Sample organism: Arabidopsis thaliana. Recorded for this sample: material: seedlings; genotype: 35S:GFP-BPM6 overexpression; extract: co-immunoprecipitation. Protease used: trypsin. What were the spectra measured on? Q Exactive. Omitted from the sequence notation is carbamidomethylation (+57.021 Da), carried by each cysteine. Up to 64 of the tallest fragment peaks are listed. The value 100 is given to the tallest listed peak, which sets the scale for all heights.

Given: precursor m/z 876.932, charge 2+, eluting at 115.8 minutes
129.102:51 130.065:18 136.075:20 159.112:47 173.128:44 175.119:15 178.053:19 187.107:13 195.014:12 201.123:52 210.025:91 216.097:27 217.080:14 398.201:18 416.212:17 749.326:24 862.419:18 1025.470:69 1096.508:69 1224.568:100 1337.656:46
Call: SLSQIQAYIEAENMR - 99%
Molecular formula: C74H121N21O26S
Intensity explained: 66%
Measured neutral mass: 1751.849 Da
Residues the ladder does not order: S1-L2, S3-Q4, E10-M14
What each peak is: {"1224.57": "y10", "1025.47": "y8", "1096.51": "y9", "201.12": "b2", "1337.66": "y11", "173.13": "a2", "216.10": "SQ internal", "749.33": "y6", "136.08": "imm(Y)", "862.42": "y7", "398.20": "b4-H2O", "416.21": "b4", "175.12": "y1"}